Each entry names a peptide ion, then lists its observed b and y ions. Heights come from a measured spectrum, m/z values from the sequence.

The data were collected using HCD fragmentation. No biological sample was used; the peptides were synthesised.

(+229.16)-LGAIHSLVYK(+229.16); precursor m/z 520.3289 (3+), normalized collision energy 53
- 343.254   140 <b1>
- 361.232   40 <b5++>
- 376.276   170 <y1>
- 400.276   500 <b2>
- 404.748   30 <b6++>
- 471.313   999 <b3>
- 539.339   150 <y2>
- 584.397   340 <b4>
- 638.407   40 <y3>

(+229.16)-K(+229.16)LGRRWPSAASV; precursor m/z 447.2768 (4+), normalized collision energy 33
- 118.086   460 <y1>
- 205.118   450 <y2>
- 276.155   20 <y3>
- 294.218   40 <b1++>
- 305.216   20 <b4+++>
- 357.250   60 <b5+++>
- 419.277   40 <b6+++>
- 457.321   30 <b4++>
- 480.638   100 <b8+++>
- 504.317   609 <b9+++>
- 527.996   959 <b10+++>
- 535.372   30 <b5++>
- 557.007   999 <b11+++>
- 755.972   40 <b9++>
- 791.491   20 <b10++>

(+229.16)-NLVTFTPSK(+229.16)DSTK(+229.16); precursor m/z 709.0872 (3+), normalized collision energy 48
- 344.213   999 <b1>
- 376.276   180 <y1>
- 457.297   460 <b2>
- 477.323   60 <y2>
- 556.366   200 <b3>
- 562.340   20 <y6++>
- 564.355   160 <y3>
- 610.866   20 <y7++>
- 657.413   130 <b4>
- 679.382   40 <y4>
- 804.482   20 <b5>
- 905.529   10 <b6>

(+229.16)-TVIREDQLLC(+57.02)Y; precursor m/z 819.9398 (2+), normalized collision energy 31
- 182.081   30 <y1>
- 331.218   100 <b1>
- 342.112   500 <y2>
- 414.761   40 <b5++>
- 430.286   70 <b2>
- 455.196   60 <y3>
- 472.274   999 <b6++>
- 536.303   390 <b7++>
- 543.370   160 <b3>
- 592.845   559 <b8++>
- 649.388   799 <b9++>
- 696.339   60 <y5>
- 729.403   849 <b10++>
- 828.514   50 <b5>
- 943.541   400 <b6>
- 1071.600   170 <b7>
- 1096.509   70 <y8>
- 1184.684   260 <b8>
- 1209.593   120 <y9>
- 1297.768   390 <b9>
- 1308.662   180 <y10>

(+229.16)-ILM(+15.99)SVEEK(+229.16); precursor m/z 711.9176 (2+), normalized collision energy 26
- 343.254   859 <b1>
- 376.276   679 <y1>
- 456.338   470 <b2>
- 505.318   330 <y2>
- 603.374   210 <b3>
- 634.361   999 <y3>
- 690.406   160 <b4>
- 733.429   230 <y4>
- 789.474   120 <b5>
- 820.461   380 <y5>
- 918.517   180 <b6>
- 967.497   210 <y6>
- 1047.559   340 <b7>
- 1080.581   320 <y7>

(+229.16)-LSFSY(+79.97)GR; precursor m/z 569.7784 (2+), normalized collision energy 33
- 175.119   460 <y1>
- 232.140   100 <y2>
- 343.254   949 <b1>
- 430.286   370 <b2>
- 475.170   60 <y3>
- 562.202   220 <y4>
- 577.355   380 <b3>
- 664.387   490 <b4>
- 709.271   300 <y5>
- 796.303   999 <y6>
- 907.416   220 <b5>
- 964.438   430 <b6>

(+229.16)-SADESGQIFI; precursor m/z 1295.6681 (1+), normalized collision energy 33
- 317.202   140 <b1>
- 388.239   170 <b2>
- 503.266   869 <b3>
- 632.309   310 <b4>
- 719.341   180 <b5>
- 776.362   210 <b6>
- 904.421   999 <b7>
- 1017.505   500 <b8>
- 1164.573   220 <b9>

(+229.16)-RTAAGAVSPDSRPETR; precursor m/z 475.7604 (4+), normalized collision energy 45
- 175.119   470 <y1>
- 193.639   80 <b1++>
- 244.163   40 <b2++>
- 251.635   190 <y4++>
- 276.167   909 <y2>
- 279.682   30 <b3++>
- 315.200   40 <b4++>
- 319.830   10 <y8+++>
- 343.711   300 <b5++>
- 373.201   999 <y6++>
- 379.230   629 <b6++>
- 386.271   60 <b1>
- 405.209   130 <y3>
- 428.764   220 <b7++>
- 430.715   40 <y7++>
- 472.280   170 <b8++>
- 479.241   60 <y8++>
- 487.319   20 <b2>
- 502.262   919 <y4>
- 522.757   70 <y9++>
- 558.356   30 <b3>
- 572.291   30 <y10++>
- 578.320   80 <b10++>
- 607.810   10 <y11++>
- 629.393   30 <b4>
- 636.321   20 <y12++>
- 686.415   260 <b5>
- 757.452   430 <b6>
- 856.520   70 <b7>
- 943.552   40 <b8>
- 957.475   10 <y8>

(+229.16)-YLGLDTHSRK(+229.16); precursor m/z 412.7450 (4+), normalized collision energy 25
- 252.827   20 <y4+++>
- 286.510   100 <y5+++>
- 310.208   40 <y3++>
- 324.852   60 <y6+++>
- 362.547   60 <y7+++>
- 376.276   40 <y1>
- 378.738   110 <y4++>
- 381.554   40 <y8+++>
- 393.234   250 <b1>
- 424.901   10 <b9+++>
- 429.261   330 <y5++>
- 486.775   999 <y6++>
- 506.318   110 <b2>
- 543.317   170 <y7++>
- 563.339   589 <b3>
- 571.828   240 <y8++>
- 676.423   50 <b4>
- 791.450   60 <b5>

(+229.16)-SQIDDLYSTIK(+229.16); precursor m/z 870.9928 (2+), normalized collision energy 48
- 317.202   999 <b1>
- 376.276   579 <y1>
- 445.261   699 <b2>
- 489.360   120 <y2>
- 558.345   100 <b3>
- 590.407   50 <y3>
- 673.372   250 <b4>
- 677.440   50 <y4>
- 788.399   549 <b5>
- 901.483   60 <b6>
- 1064.546   10 <b7>

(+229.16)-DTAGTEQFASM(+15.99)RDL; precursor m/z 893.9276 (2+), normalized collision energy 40
- 247.129   50 <y2>
- 345.197   999 <b1>
- 403.230   220 <y3>
- 446.245   470 <b2>
- 517.282   370 <b3>
- 574.303   340 <b4>
- 675.351   380 <b5>
- 804.394   619 <b6>
- 828.380   20 <b13++>
- 932.452   709 <b7>
- 1079.521   240 <b8>
- 1150.558   230 <b9>
- 1237.590   60 <b10>

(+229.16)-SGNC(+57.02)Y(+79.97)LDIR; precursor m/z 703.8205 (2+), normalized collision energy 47
- 175.119   549 <y1>
- 288.203   999 <y2>
- 317.202   80 <b1>
- 374.224   50 <b2>
- 403.230   20 <y3>
- 488.267   120 <b3>
- 648.297   90 <b4>
- 891.327   20 <b5>

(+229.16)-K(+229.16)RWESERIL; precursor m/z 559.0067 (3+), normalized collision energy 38
- 132.102   444 <y1>
- 245.186   222 <y2>
- 372.268   555 <b2++>
- 401.287   555 <y3>
- 465.308   111 <b3++>
- 529.829   555 <b4++>
- 530.330   444 <y4>
- 544.796   111 <y8++>
- 573.345   111 <b5++>
- 617.362   555 <y5>
- 637.867   999 <b6++>
- 746.404   111 <y6>
- 932.484   333 <y7>

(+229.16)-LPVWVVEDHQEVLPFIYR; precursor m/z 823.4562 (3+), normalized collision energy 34
- 175.119   250 <y1>
- 338.182   130 <y2>
- 343.254   939 <b1>
- 440.307   30 <b2>
- 451.266   70 <y3>
- 539.375   390 <b3>
- 598.335   50 <y4>
- 651.354   440 <y10++>
- 652.864   360 <b9++>
- 695.388   999 <y5>
- 708.867   150 <y11++>
- 716.893   679 <b10++>
- 725.455   599 <b4>
- 773.388   100 <y12++>
- 781.414   869 <b11++>
- 808.472   589 <y6>
- 824.523   619 <b5>
- 830.948   500 <b12++>
- 872.457   60 <y14++>
- 887.490   320 <b13++>
- 907.540   519 <y7>
- 923.592   220 <b6>
- 936.017   20 <b14++>
- 965.497   70 <y15++>
- 1009.551   40 <b15++>
- 1015.031   20 <y16++>
- 1036.583   869 <y8>
- 1052.634   220 <b7>
- 1063.557   270 <y17++>
- 1147.625   130 <b17++>
- 1164.641   679 <y9>
- 1167.661   579 <b8>
- 1301.700   200 <y10>
- 1304.720   60 <b9>
- 1416.727   110 <y11>
- 1545.770   90 <y12>
- 1644.838   40 <y13>